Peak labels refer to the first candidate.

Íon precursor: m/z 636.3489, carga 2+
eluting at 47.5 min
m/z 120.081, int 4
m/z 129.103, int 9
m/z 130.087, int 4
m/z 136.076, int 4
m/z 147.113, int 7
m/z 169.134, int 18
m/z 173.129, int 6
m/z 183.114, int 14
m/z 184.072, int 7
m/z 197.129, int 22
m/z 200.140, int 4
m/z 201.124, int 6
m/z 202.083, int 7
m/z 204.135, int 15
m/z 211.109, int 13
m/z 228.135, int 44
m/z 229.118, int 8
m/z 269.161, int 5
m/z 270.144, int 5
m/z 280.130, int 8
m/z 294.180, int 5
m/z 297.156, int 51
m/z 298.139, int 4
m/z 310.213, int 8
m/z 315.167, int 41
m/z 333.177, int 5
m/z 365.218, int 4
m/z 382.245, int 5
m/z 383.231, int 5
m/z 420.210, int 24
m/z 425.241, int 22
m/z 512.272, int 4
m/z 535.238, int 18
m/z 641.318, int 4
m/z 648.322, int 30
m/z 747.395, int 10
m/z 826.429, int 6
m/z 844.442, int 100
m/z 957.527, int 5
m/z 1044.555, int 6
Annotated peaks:
y(1)-H2O 129.103
y(1)-NH3 130.087
y(1) 147.113
internal PV-CO 169.134
internal SL-CO 173.129
internal SL-H2O 183.114
internal NS-H2O 184.072
internal PV 197.129
a(2) 200.140
internal SL 201.124
internal NS 202.083
y(2) 204.135
b(2)-NH3 211.109
b(2) 228.135
internal LD 229.118
b(3)-H2O 297.156
b(3)-NH3 298.139
internal LPV 310.213
b(3) 315.167
y(3) 333.177
y(4) 420.210
internal PVLD 425.241
internal PVLDS 512.272
y(5) 535.238
internal PVLDSE 641.318
y(6) 648.322
y(7) 747.395
y(8)-H2O 826.429
y(8) 844.442
y(9) 957.527
y(10) 1044.555
Assignment: LNSLPVLDSEGK (99%)
Modified residues: none | Formula: C55H94N14O20 | Share of listed intensity explained: 92% | Backbone bonds with an ion: 10 of 11 | Residues the ladder does not order: L1-N2

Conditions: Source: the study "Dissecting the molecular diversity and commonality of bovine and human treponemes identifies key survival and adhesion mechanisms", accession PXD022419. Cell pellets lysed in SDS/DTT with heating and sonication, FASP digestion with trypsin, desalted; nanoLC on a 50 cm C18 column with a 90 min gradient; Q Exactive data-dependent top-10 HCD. Conditions of this sample: organism: Treponema sp. T19; material: cell pellet. The peptides result from digestion with trypsin. The measurements were made on Q Exactive.